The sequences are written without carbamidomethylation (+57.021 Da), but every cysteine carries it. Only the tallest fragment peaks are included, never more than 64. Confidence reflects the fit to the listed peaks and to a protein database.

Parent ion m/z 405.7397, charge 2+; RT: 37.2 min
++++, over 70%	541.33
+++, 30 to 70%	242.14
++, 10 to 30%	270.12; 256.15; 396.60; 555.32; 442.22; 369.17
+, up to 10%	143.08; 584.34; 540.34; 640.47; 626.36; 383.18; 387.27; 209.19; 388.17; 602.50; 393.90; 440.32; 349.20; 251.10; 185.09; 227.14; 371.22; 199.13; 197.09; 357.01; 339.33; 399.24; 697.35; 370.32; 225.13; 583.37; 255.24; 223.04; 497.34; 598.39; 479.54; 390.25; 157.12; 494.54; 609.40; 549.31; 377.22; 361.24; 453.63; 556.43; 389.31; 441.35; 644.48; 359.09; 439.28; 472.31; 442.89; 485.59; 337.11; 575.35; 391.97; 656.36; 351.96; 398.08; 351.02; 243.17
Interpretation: IAADALAR(+10)
Chance of being right: 99%
Alternatives: none
Formula: C28[13C]6H61N7[15N]4O11; Monoisotopic mass: 809.4635 Da; Mass error: +1.7 ppm; Explained intensity: 21%; Backbone bonds with an ion: 3 of 7; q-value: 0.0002; Protein match: Uncharacterized protein (GO793_06360, A0A6B0BGH2); Observed mass: 809.465 Da; Residues the ladder does not order: A2-D4, L6-R8
Assignments:
m/z 256.15: y2 or b3
m/z 349.20: y7++
m/z 369.17: y3
m/z 370.32: y3 isotope
m/z 371.22: b4
m/z 396.60: parent-H2O++
m/z 440.32: y4
m/z 442.22: b5
m/z 555.32: y5 or b6

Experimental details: The sample material stems from Staphylococcus aureus subsp. aureus str. Newman. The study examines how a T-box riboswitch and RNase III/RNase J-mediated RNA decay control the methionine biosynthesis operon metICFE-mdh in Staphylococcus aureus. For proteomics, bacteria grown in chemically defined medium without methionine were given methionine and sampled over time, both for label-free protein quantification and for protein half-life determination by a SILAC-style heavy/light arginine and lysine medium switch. The protease used was trypsin. Ions fragmented via CID. MS2 resolution: low (0.5 m/z tolerance).